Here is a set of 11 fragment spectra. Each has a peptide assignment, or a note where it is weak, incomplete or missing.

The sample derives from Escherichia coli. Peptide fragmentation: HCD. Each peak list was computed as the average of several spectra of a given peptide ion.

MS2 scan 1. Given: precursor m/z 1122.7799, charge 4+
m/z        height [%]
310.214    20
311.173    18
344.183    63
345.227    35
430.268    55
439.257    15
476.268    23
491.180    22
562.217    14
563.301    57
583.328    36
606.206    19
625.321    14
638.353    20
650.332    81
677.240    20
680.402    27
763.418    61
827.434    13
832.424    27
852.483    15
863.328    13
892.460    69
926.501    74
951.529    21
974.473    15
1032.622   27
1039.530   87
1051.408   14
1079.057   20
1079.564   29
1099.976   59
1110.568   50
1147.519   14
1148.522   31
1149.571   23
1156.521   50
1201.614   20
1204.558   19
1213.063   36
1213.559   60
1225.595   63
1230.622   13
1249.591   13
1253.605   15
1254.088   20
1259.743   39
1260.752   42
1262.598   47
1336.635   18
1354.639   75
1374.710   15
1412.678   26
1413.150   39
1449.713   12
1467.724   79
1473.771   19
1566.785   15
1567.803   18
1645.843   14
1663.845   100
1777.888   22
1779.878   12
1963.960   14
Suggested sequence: APDYDDWSTPSELGHAGLNGDILVWN[+0.9840]PVLEDAFELSSMGIR
Match confidence: 50%
Alternatives: APDYDDWSTPSELGHAGLN[+0.9840]GDILVWNPVLEDAFELSSMGIR [50%]
The site of the modification is ambiguous.
From protein: Aspartate--ammonia ligase (asnA, P00963) | Residues: 215-255
Fragment annotation (best match): 1663.85 = y15, 1039.53 = y9, 650.33 = y6, 1467.72 = y13, 1354.64 = y12, 892.46 = y8, 1225.60 = y11, 763.42 = y7, 1213.56 = b23²⁺ isotope, 1099.98 = b21²⁺, 563.30 = y5, 1110.57 = y10, 1156.52 = b22²⁺, 1262.60 = b24²⁺, 1413.15 = b26²⁺, 1213.06 = b23²⁺, 345.23 = y3, 832.42 = y15²⁺, 476.27 = y4, 491.18 = internal PDYD, 1254.09 = b24-NH3²⁺, 310.21 = internal PVL, 677.24 = b6, 606.21 = internal PDYDD, 1567.80 = y14 isotope, 1336.64 = y12-H2O, 1566.79 = y14, 974.47 = y17-NH3²⁺, 439.26 = internal PVLE, 1051.41 = b9, 625.32 = internal PVLEDA, 1963.96 = y36²⁺, 562.22 = b5, 1147.52 = b22-H2O²⁺, 1645.84 = y15-H2O, 863.33 = b7, 1449.71 = y13-H2O

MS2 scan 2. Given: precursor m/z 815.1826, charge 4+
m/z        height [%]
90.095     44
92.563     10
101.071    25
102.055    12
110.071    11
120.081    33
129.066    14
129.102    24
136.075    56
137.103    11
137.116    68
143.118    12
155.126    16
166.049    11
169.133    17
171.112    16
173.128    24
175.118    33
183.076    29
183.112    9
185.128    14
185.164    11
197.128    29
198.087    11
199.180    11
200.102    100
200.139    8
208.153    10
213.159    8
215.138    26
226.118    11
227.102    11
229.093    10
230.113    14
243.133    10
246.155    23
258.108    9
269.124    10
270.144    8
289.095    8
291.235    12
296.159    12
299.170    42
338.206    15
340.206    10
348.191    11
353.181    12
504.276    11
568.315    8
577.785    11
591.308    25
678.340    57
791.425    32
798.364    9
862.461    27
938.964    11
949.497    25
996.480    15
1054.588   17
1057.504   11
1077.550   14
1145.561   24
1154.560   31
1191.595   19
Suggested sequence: AQVINTNSLSLITQNNINKNQSALSSSIER
Match confidence: 90%
Bonds covered: 11 of 29 | From protein: Flagellin (fliC, P04949) | Residues: 2-31
Fragment annotation: 200.10 = b2, 678.34 = y6, 299.17 = b3, 175.12 = y1, 791.43 = y7, 183.08 = b2-NH3, 862.46 = y8, 949.50 = y9, 101.07 = Q immonium, 591.31 = y5, 1191.60 = y11, 1077.55 = y10, 102.06 = E immonium, 296.16 = y5²⁺, 504.28 = y4

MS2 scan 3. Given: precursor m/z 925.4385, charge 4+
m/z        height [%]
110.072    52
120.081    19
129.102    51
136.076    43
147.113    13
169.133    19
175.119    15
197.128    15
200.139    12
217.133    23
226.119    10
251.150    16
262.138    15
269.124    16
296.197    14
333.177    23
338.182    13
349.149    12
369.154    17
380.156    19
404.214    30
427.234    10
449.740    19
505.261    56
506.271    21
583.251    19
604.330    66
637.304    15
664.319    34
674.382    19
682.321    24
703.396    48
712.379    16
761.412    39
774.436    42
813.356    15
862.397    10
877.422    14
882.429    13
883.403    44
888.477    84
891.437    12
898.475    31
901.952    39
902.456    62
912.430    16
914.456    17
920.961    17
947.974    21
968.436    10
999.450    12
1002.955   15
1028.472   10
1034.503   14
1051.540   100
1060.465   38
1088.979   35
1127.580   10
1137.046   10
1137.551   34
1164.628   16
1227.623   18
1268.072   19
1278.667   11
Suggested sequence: C[+39.9949]DKPVVMVGAMRPSTSM[+15.9949]SADGPFNLYNAVVTAADK
Match confidence: 65%
Alternatives: C[+39.9949]DKPVVMVGAM[+15.9949]RPSTSMSADGPFNLYNAVVTAADK [35%]
The site of the modification is ambiguous.
From protein: L-asparaginase 2 (ansB, P00805) | Residues: 127-161
Fragment annotation (best match): 1051.54 = y10, 888.48 = y9, 604.33 = y6, 505.26 = y5, 129.10 = y1-H2O, 703.40 = y7, 883.40 = b25³⁺, 136.08 = Y immonium, 774.44 = y8, 1060.47 = b20²⁺, 1088.98 = b21²⁺, 664.32 = b12²⁺, 404.21 = y4, 682.32 = b6, 333.18 = y3, 506.27 = y5 isotope, 583.25 = b5, 169.13 = internal PV-CO, 120.08 = F immonium, 912.43 = b8, 1164.63 = y11, 262.14 = y2, 197.13 = internal PV, 1002.96 = b19²⁺, 813.36 = b7, 296.20 = internal PVV, 147.11 = y1, 999.45 = b28³⁺, 349.15 = internal YNA, 1278.67 = y12, 427.23 = internal PVVM

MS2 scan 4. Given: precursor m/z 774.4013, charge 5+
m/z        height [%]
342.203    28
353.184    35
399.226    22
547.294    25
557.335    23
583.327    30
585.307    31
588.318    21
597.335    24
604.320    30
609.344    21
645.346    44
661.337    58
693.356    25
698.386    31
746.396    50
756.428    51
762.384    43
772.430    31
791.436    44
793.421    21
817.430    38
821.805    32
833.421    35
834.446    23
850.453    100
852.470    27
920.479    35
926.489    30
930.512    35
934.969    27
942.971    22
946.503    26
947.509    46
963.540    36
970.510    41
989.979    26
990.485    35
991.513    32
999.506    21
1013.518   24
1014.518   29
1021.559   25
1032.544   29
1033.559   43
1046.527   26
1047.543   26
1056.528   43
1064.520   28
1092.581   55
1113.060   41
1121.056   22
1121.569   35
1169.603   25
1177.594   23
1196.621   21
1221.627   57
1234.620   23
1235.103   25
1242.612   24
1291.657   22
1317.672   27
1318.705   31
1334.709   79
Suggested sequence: DLIGWIDQPSVELSNALMHHPDINLILATGGPGM[+15.9949]VK
Match confidence: 80%
Alternatives: DLIGWIDQPSVELSNALM[+15.9949]HHPDINLILATGGPGMVK [10%]
The site of the modification is ambiguous.
From protein: Bifunctional aldehyde-alcohol dehydrogenase AdhE (adhE, P0A9Q7) | Residues: 165-200
Fragment annotation (best match): 661.34 = y7, 1092.58 = y21-NH3²⁺, 762.38 = y8, 833.42 = y9, 698.39 = b6, 585.31 = b5, 604.32 = y6, 342.20 = b3, 946.50 = y10, 547.29 = y5, 1235.10 = b22²⁺, 597.34 = y7-CH4SO, 1177.59 = b21²⁺, 1291.66 = b23²⁺, 399.23 = b4

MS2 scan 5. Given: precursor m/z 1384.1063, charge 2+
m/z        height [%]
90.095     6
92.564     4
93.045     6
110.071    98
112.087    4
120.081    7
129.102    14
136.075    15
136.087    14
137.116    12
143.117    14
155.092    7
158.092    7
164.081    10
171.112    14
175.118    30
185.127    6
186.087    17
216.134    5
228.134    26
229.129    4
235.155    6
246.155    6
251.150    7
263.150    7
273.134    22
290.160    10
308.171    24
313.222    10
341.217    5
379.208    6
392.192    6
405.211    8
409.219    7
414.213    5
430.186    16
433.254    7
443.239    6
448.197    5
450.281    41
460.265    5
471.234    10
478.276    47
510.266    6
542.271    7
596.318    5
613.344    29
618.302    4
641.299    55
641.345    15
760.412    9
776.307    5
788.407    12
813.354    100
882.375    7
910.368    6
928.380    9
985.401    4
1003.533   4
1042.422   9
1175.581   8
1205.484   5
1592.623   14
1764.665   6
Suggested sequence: AVGLHYFSKGN[+0.9840]GENSYGGN[+0.9840]GDMTYAR
Match confidence: 99%
Bonds covered: 18 of 25 | From protein: Outer membrane porin F (ompF, P02931) | Residues: 39-64
Fragment annotation: 813.35 = y7, 110.07 = H immonium, 641.30 = y5, 478.28 = b5, 450.28 = a5, 175.12 = y1, 613.34 = a6, 228.13 = b3, 308.17 = internal GLH, 641.35 = b6, 136.08 = Y immonium, 171.11 = b2, 1592.62 = y15, 143.12 = a2, 788.41 = b7, 313.22 = a4, 471.23 = internal GLHY, 760.41 = a7, 928.38 = y8, 1042.42 = y10, 1175.58 = b11, 251.15 = internal LH, 409.22 = y3, 120.08 = F immonium, 158.09 = y1-NH3, 392.19 = y3-NH3, 510.27 = y4, 246.16 = y2, 1764.67 = y17, 910.37 = y8-H2O, 341.22 = b4, 216.13 = internal SK, 448.20 = internal HYF, 414.21 = internal LHY, 460.27 = b5-H2O, 1205.48 = y11, 229.13 = y2-NH3, 985.40 = y9, 112.09 = R-NH3 immonium, 1003.53 = b9

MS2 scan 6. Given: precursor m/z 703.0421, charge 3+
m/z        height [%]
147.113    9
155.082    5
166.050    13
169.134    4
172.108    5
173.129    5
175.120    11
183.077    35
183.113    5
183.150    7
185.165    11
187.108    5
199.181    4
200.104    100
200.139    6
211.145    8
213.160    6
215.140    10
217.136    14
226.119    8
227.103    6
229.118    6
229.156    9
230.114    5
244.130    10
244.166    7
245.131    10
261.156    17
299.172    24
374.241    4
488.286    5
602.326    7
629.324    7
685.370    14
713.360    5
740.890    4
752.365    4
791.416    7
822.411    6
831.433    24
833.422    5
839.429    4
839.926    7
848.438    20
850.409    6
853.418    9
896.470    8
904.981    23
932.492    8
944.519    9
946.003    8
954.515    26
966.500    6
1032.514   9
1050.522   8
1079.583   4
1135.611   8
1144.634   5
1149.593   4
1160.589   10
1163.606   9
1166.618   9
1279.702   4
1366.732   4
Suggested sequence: AQVINTNSLSLITQNNINK and a sodium ion in place of a proton (+21.982 Da), position not fixed by the fragments
Match confidence: 99%
From protein: Flagellin (fliC, P04949) | Residues: 2-20
Fragment annotation: 200.10 = b2, 183.08 = b2-NH3, 954.52 = y17²⁺, 299.17 = b3, 904.98 = y16²⁺, 848.44 = y15²⁺, 185.17 = internal VI-CO, 215.14 = internal IT, 1166.62 = y10, 853.42 = y7, 896.47 = y16-NH3²⁺, 946.00 = y17-NH3²⁺, 791.42 = y14²⁺, 839.93 = y15-NH3²⁺, 966.50 = y8, 213.16 = internal VI, 230.11 = internal TQ, 172.11 = a2, 1079.58 = y9, 752.37 = y6, 1366.73 = y12, 839.43 = y15-H2O²⁺, 1279.70 = y11, 1149.59 = y10-NH3, 740.89 = y13²⁺

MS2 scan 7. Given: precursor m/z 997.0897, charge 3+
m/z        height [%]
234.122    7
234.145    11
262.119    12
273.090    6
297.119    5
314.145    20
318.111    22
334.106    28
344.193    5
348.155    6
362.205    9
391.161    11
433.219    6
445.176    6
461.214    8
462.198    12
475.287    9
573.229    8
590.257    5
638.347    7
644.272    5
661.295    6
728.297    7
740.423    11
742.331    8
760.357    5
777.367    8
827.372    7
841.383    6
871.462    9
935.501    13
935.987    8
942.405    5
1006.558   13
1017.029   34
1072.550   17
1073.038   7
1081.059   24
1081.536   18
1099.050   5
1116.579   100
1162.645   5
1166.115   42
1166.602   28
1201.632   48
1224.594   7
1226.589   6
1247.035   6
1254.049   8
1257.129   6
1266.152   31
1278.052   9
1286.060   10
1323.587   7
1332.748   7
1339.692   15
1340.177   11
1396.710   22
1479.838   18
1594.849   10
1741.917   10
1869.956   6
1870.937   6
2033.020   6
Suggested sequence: DAMVPM[+15.9949]GGLLC[+57.0215]M[+15.9949]KDN[+0.9840]SFFDVYTEC[+57.0215]R
Match confidence: 30%
Alternatives: DAM[+15.9949]VPM[+15.9949]GGLLC[+57.0215]MKDN[+0.9840]SFFDVYTEC[+57.0215]R [30%]; DAM[+15.9949]VPMGGLLC[+57.0215]M[+15.9949]KDN[+0.9840]SFFDVYTEC[+57.0215]R [25%]
The site of the modification is ambiguous.
Fragment annotation (best match): 318.11 = b3, 1278.05 = y21-H2O²⁺, 827.37 = y6, 728.30 = y5, 1323.59 = y10, 841.38 = y13²⁺, 942.41 = y7

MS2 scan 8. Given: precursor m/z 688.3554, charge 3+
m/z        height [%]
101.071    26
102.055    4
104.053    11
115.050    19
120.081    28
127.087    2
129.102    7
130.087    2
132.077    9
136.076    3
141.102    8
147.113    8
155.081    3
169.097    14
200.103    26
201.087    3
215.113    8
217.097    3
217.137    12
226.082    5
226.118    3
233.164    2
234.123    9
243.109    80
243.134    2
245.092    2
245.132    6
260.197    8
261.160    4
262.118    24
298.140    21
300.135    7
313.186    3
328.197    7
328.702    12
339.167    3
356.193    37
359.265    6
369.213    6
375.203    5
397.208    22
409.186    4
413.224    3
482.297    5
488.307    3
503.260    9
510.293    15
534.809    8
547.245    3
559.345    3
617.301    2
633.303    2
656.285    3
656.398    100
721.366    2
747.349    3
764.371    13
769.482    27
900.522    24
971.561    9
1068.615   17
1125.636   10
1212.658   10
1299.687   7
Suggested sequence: [+42.0106]-AQ[+0.9840]IFNFSSGPAMLPAEVLK
Match confidence: 95%
Alternatives: [+42.0106]-AQIFN[+0.9840]FSSGPAMLPAEVLK [5%]
The site of the modification is ambiguous.
Bonds covered: 14 of 18 | From protein: Phosphoserine aminotransferase (serC, P23721) | Residues: 2-20
Fragment annotation (best match): 656.40 = y6, 120.08 = F immonium, 769.48 = y7, 900.52 = y8, 262.12 = internal FN, 397.21 = internal PAEV, 298.14 = internal PAE, 1068.62 = y10, 510.29 = internal PAEVL, 169.10 = internal PA, 328.70 = y6²⁺, 217.14 = internal ML-CO, 104.05 = M immonium, 1125.64 = y11, 1212.66 = y12, 971.56 = y9, 234.12 = internal FN-CO, 534.81 = y10²⁺, 147.11 = y1, 141.10 = internal PA-CO, 260.20 = y2, 129.10 = y1-H2O, 300.14 = internal PAM, 1299.69 = y13, 359.27 = y3, 245.13 = internal ML, 375.20 = internal IFN, 409.19 = internal FNF, 261.16 = internal IF, 102.06 = E immonium, 488.31 = y4, 155.08 = internal GP, 226.12 = internal GPA, 559.35 = y5, 413.22 = internal PAML, 201.09 = internal AE, 617.30 = b5, 243.13 = internal Q[+0.9840]I, 233.16 = internal IF-CO, 127.09 = internal GP-CO, 130.09 = y1-NH3

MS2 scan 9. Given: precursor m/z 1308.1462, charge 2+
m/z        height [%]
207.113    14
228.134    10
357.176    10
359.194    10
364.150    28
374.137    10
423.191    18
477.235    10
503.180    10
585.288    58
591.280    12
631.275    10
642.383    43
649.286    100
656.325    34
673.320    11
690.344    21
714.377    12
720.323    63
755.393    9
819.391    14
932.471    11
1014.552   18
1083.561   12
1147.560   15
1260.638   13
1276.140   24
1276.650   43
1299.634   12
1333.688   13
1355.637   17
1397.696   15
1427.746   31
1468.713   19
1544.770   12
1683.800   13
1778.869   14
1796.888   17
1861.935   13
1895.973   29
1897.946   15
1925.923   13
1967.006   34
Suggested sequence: AYELNVFSFFHLSQLVAPEM[+15.9949]EK
Match confidence: 99%
Bonds covered: 14 of 21 | From protein: 7alpha-hydroxysteroid dehydrogenase (hdhA, P0AET8) | Residues: 114-135
Fragment annotation: 649.29 = y5, 720.32 = y6, 585.29 = y5-CH4SO, 1276.65 = parent-CH4SO²⁺ isotope, 1967.01 = b17, 656.33 = y6-CH4SO, 1895.97 = b16, 364.15 = b3, 1276.14 = parent-CH4SO²⁺, 690.34 = b6, 1468.71 = b12, 423.19 = y3, 1796.89 = b15, 1355.64 = b11, 1397.70 = y12, 1147.56 = y10, 1778.87 = y15, 819.39 = y7, 207.11 = a2, 1260.64 = y11, 1683.80 = b14, 1925.92 = y16, 1861.94 = y16-CH4SO, 591.28 = b5, 1083.56 = y10-CH4SO, 1544.77 = y13, 1299.63 = parent-NH3²⁺, 932.47 = y8, 673.32 = b6-NH3, 631.28 = y5-H2O, 359.19 = y3-CH4SO, 477.24 = b4, 357.18 = internal ELN, 228.13 = internal LN, 374.14 = internal PEM[+15.9949], 503.18 = internal PEM[+15.9949]E, 755.39 = y7-CH4SO

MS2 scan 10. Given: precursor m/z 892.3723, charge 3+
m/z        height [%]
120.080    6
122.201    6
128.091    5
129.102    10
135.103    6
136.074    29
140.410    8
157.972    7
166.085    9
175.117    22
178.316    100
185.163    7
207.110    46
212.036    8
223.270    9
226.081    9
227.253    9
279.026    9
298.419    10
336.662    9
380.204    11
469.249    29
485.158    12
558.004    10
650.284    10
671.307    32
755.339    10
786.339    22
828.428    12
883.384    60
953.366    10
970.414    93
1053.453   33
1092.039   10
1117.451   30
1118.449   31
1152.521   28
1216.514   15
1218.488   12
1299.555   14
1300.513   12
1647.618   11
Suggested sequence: AYENSFSGNQDVM[+15.9949]VM[+15.9949]SPDSDFFR
Match confidence: 90%
Bonds covered: 7 of 22 | From protein: Modulator of FtsH protease HflC (hflC, P0ABC3) | Residues: 302-324
Fragment annotation: 883.38 = y7, 207.11 = a2, 1053.45 = y9-CH4SO, 671.31 = y5, 1118.45 = y9 isotope, 1117.45 = y9, 469.25 = y3, 136.07 = Y immonium, 1152.52 = y10-CH4SO, 175.12 = y1, 786.34 = y6, 1216.51 = y10, 1299.56 = y11-CH4SO, 120.08 = F immonium

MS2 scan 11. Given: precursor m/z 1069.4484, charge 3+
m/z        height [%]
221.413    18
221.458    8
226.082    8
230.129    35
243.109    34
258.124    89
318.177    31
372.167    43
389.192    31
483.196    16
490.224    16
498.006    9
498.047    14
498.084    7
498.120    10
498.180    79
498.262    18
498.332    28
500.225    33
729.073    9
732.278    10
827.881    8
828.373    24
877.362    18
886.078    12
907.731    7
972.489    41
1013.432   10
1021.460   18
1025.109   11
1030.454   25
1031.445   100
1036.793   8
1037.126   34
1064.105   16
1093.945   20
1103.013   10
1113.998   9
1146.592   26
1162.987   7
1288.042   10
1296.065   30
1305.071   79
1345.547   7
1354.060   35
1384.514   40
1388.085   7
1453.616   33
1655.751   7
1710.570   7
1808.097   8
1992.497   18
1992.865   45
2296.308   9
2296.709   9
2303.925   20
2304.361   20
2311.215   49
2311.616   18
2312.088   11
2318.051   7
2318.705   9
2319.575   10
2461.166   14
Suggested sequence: AWNQPGNNGQDRDPWGS[+79.9663]SKPGGNSEGN[+0.9840]GNK
Match confidence: 45%
Alternatives: AWNQPGNNGQDRDPWGSS[+79.9663]KPGGNSEGN[+0.9840]GNK [40%]
The site of the modification is ambiguous.
From protein: Modulator of FtsH protease HflK (hflK, P0ABC7) | Residues: 2-31
Fragment annotation (best match): 1031.45 = y11, 258.12 = b2, 1305.07 = y26-H3PO4²⁺, 372.17 = b3, 230.13 = a2, 1354.06 = y26²⁺, 243.11 = internal NQ, 500.23 = b4, 1453.62 = b13, 318.18 = y3, 828.37 = y17-H3PO4²⁺, 877.36 = y9, 1021.46 = y20-H3PO4²⁺, 490.22 = y5, 483.20 = b4-NH3, 1013.43 = y11-H2O, 1114.00 = y22-H3PO4²⁺, 1036.79 = parent-H3PO4³⁺, 1655.75 = y17-H3PO4, 1162.99 = y22²⁺, 1345.55 = y26-NH3²⁺